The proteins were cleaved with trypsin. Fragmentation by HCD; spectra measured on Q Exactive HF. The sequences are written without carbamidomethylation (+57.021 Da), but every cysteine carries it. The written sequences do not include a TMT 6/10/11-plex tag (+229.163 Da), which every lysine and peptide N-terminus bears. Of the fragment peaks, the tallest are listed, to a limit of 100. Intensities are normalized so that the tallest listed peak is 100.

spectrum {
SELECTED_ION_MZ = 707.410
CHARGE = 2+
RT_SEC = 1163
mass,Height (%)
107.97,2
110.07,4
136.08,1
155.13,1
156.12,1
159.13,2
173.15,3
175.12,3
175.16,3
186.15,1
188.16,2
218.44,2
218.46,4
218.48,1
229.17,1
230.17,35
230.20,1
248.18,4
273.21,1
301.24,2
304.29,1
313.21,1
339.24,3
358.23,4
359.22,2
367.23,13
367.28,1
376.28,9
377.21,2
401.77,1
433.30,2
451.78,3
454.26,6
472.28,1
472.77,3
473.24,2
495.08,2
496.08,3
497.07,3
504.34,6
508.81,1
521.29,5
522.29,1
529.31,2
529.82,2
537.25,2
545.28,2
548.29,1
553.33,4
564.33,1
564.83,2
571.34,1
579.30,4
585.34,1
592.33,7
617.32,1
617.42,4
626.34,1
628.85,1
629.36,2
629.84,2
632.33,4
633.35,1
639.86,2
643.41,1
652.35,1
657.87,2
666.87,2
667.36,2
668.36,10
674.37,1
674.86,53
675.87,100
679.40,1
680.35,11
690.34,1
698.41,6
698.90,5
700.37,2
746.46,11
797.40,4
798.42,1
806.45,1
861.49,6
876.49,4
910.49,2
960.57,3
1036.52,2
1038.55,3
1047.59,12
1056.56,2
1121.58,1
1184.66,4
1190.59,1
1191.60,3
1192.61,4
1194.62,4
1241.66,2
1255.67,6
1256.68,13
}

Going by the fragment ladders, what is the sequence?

The precursor m/z of 707.410 at charge 2+ translates to a neutral mass of 1412.805 Da.

Here is the y series, read from the C-terminus and starting from water plus a proton (19.018):
y1 376.28: +357.26 = K(+229.16)
y2 504.34: +128.06 = Q
y3 617.42: +113.08 = L/I
y4 746.46: +129.04 = E
y5 861.49: +115.03 = D
y6 960.57: +99.08 = V
y7 1047.59: +87.02 = S
Gap between the last y ion and the whole peptide (MH+): 366.22 = H with the terminal +229.16

Beginning at a proton (1.007), read the b ions from the N-terminus:
b1 367.23: +366.22 = H with the terminal +229.16
b2 454.26: +87.03 = S
b3 553.33: +99.07 = V
b4 668.36: +115.03 = D
b5 797.40: +129.04 = E
b6 910.49: +113.09 = L/I
b7 1038.55: +128.06 = Q
From the last b ion to the whole peptide (MH+ - H2O): 357.25 = K(+229.16)

For the matched peptide, HSVDELQK, the calculated mass is 1412.803 Da. These steps cannot tell L from I.

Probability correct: 0.99
Fragment annotation:
whole tag	230.17
b1	367.23
y7	1047.59
y4	746.46
b4	668.36
y1	376.28
parent-18^2	698.41
b2	454.26
y5	861.49
y2	504.34
parent-17^2	698.90
b3	553.33
b5	797.40
Imm-H	110.07
y3	617.42
a1	339.24
y6	960.57
b7	1038.55
b6	910.49
y6-17^2	472.28